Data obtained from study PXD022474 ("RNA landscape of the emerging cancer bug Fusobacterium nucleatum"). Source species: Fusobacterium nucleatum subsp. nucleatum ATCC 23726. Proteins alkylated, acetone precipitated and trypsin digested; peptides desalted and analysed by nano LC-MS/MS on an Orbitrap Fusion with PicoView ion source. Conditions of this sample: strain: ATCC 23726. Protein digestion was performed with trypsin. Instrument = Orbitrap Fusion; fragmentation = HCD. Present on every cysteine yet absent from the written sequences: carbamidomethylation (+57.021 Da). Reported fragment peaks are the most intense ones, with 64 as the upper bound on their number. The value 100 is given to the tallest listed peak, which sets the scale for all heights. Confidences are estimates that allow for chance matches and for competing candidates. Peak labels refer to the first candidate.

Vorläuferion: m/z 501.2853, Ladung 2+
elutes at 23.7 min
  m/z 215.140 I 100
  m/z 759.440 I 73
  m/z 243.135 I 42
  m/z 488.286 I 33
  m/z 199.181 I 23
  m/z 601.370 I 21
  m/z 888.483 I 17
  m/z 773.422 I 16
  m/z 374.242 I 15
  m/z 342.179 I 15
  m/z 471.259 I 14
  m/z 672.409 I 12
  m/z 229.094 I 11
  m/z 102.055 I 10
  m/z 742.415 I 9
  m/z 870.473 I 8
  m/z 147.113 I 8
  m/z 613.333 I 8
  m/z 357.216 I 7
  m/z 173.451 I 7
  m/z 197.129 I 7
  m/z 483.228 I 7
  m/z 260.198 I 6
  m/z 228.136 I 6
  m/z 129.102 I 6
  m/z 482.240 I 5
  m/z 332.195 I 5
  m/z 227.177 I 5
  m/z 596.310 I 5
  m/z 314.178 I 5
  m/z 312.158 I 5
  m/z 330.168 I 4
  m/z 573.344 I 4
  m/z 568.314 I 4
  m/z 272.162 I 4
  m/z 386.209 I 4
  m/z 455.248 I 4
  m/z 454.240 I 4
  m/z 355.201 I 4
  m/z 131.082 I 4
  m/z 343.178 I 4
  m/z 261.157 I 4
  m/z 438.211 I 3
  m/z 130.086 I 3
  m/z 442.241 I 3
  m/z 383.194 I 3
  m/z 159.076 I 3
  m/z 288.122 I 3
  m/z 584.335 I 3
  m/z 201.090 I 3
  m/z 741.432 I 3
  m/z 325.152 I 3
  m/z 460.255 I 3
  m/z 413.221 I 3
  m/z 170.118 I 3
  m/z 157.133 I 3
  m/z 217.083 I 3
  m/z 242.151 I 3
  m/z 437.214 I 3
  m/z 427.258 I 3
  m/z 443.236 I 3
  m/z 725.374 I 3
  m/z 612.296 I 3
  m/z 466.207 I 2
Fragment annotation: y1 +K (147.113), y2 +L (260.198), y3 +N (374.242), y4 +N (488.286), y5 +I (601.370), y6 +A (672.409), y7 +S (759.440), y8 +E (888.483), b2 +LE (243.135), b3 +S (330.168), y1-18 (129.102), y1-17 (130.086), y3-17 (357.216), y4-17 (471.259), y7-18 (741.432), y7-17 (742.415), y8-18 (870.473), b3-18 (312.158), b4-18 (383.194), a2 (215.140), int. SA-28 (131.082), int. SA (159.076), int. ES (217.083), int. IN (228.136), int. NN (229.094), int. SAI (272.162), int. ESA (288.122), int. INN (342.179), int. SAIN (386.209), immonium E (102.055)
Candidate: LESAINNLK
Certainty: 99%
Elemental formula: C43H76N12O15
Calculated mass: 1000.5553 Da
Mass error: +0.7 ppm
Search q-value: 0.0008
Organism: Fusobacterium nucleatum
Probably mixed in: IIAELQANK, charge 2, m/z 500.30; its peaks: b2 (227.177), y2 (261.157), y3 (332.195), b4 (427.258), y4 (460.255), y7 (773.422)